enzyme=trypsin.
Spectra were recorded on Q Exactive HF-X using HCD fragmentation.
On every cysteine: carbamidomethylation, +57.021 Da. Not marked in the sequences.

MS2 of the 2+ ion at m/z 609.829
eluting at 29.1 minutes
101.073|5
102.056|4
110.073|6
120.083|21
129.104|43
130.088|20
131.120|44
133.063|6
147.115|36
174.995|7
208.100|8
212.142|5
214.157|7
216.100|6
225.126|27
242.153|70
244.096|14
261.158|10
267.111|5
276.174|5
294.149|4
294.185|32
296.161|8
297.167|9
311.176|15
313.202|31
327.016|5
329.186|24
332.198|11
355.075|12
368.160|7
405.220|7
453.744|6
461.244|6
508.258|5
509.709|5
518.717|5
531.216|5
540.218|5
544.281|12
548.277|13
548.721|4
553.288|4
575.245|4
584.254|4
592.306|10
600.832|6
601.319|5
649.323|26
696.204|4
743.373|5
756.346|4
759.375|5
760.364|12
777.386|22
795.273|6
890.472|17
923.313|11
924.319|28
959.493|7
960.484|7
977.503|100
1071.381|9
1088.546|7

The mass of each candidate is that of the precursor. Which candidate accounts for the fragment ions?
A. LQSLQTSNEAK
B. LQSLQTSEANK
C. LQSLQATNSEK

B = LQSLQTSEANK.

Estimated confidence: 99%
Explained peaks: y1 147.12, y2 261.16, y3 332.20, y4 461.24, y5 548.28, y6 649.32, y7 777.39, y8 890.47, y9 977.50, y10++ 553.29, b2 242.15, b3 329.19, y1-H2O 129.10, y1-NH3 130.09, y7-H2O 759.38, y7-NH3 760.36, y9-H2O 959.49, y9-NH3 960.48, y10-NH3 1088.55, y10-H2O++ 544.28, b2-NH3 225.13, b3-H2O 311.18, a2 214.16, prec-NH3++ 601.32, internal QS 216.10, immonium Q 101.07, immonium E 102.06